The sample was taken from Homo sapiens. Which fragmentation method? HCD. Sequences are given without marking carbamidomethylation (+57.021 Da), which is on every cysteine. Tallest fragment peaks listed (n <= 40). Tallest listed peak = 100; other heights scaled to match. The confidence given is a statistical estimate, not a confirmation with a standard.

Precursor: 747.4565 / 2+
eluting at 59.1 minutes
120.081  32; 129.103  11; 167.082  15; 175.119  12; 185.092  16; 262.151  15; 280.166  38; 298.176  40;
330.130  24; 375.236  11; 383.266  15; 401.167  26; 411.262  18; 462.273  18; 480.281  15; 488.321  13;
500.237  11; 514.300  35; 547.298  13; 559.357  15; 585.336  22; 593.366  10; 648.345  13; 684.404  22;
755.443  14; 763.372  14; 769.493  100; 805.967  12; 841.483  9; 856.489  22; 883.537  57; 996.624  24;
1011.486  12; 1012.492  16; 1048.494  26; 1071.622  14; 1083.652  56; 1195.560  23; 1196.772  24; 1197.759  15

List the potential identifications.
PSILSLNPLALISR
Probability correct: 0.99
Could also be: none in contention

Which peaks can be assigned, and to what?
b2-H2O 167.082 | y1 175.119 | b2 185.092 | y2 262.151 | b3-H2O 280.166 | b3 298.176 | y3 375.236 | a4 383.266 | b4 411.262 | b5-H2O 480.281 | y4 488.321 | y5 559.357 | b6-H2O 593.366 | y7 769.493 | y8 883.537 | y9 996.624 | y10 1083.652

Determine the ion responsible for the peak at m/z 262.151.
That's y2 at m/z 262.151, in other words the last 2 residues (SR), charge 1+.

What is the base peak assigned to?
What appears at m/z 769.493 is y7, namely the last 7 residues (PLALISR), charge 1+.

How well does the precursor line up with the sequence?
That is an error of +0.5 ppm, since the calculated m/z is 747.4561.

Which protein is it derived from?
Biotinidase (BTD, P43251), residues 66 to 79.